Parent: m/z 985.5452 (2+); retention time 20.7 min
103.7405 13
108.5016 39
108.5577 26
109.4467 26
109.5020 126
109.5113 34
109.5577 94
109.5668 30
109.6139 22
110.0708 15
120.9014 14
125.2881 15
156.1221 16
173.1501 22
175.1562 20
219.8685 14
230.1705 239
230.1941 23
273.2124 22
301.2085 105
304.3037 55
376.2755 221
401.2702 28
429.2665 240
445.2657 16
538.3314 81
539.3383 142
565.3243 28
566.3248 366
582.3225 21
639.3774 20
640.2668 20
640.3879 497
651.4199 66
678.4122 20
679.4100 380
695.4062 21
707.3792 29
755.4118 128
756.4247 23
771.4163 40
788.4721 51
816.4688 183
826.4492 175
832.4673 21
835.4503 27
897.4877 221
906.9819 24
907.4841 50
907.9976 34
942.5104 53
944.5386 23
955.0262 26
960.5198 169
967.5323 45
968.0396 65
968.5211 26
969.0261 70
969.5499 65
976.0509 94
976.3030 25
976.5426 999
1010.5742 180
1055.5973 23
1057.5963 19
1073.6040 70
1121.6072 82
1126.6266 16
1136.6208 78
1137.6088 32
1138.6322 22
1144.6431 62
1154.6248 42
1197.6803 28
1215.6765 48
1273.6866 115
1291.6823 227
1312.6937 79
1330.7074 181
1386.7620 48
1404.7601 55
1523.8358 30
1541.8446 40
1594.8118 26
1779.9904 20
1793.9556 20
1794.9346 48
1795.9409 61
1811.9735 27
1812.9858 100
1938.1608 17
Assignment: [TMT6plex]-AQHLH[Oxidation]QLAADTYK[TMT6plex]
Est. probability: 55%
Peak assignments:
976.5426: p-H2O++
640.3879: y3
679.4100: b4
566.3248: b3
429.2665: b2
230.1705: cleaved tag
1291.6823: y9
897.4877: y6
376.2755: y1
1330.7074: b10
1010.5742: y7
826.4492: y5
960.5198: b6
539.3383: y2
755.4118: y4
1273.6866: y9-H2O
301.2085: b1
1121.6072: y8-NH3
538.3314: a3
1312.6937: b10-H2O
1073.6040: b7
1144.6431: b8
1404.7601: y10
942.5104: b6-H2O
1386.7620: y10-H2O
1215.6765: b9
771.4163: y11++
707.3792: b11-H2O++
1197.6803: b9-H2O
401.2702: a2
835.4503: y12++
1594.8118: b12
1055.5973: b7-H2O
273.2124: a1
1138.6322: y8
832.4673: b5
1126.6266: b8-H2O
110.0708: H immonium

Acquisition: The biological material was derived from Rattus norvegicus. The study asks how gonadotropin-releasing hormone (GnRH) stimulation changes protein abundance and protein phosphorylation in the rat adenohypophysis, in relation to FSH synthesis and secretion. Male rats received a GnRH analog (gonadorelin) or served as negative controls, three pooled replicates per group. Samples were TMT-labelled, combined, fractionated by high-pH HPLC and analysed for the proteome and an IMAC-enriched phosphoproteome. Experimental condition: material: adenohypophysis; multiplexed conditions: negative control and GnRH (gonadorelin) treated. The proteins were cleaved with trypsin. MS instrument: Q Exactive HF | fragmentation: HCD.